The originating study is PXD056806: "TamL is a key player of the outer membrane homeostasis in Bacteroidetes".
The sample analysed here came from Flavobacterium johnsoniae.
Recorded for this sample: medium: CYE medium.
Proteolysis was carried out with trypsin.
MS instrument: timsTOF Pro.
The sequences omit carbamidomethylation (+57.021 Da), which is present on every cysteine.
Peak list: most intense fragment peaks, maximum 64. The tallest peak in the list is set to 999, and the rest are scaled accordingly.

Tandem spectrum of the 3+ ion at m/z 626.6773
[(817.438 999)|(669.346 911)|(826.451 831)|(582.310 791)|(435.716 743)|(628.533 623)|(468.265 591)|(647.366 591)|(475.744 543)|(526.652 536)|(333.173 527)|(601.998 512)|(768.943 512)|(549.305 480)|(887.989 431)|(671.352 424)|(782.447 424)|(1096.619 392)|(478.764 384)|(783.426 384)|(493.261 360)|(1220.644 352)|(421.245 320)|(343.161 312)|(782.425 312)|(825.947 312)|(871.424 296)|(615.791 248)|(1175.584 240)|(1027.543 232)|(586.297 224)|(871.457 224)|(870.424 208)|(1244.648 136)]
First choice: NLDEIREILLSNGVHR (99%)
Mods: none; Formula: C80H136N26O26; Precursor mass error: -1.0 ppm; Cleavages seen: 8 of 15; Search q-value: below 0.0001; Protein: Probable nicotinate-nucleotide pyrophosphorylase [carboxylating] (Fjoh_3488, A5FE64); Residues: 205-220; Protein's organism: Flavobacterium johnsoniae; Observed mass: 1877.010 Da; Order taken from the database: N1-L2, E4-I5, R6-E7, G13-R16
Marked peaks: b3 (343.161) | b7 2+ (435.716) | y4 (468.265) | y5 (582.310) | y11 2+ (647.366) | y6 (669.346) | y7 (782.425) | y14-NH3 2+ (817.438) | y14 2+ (825.947) | b7 (870.424) | b9 (1096.619)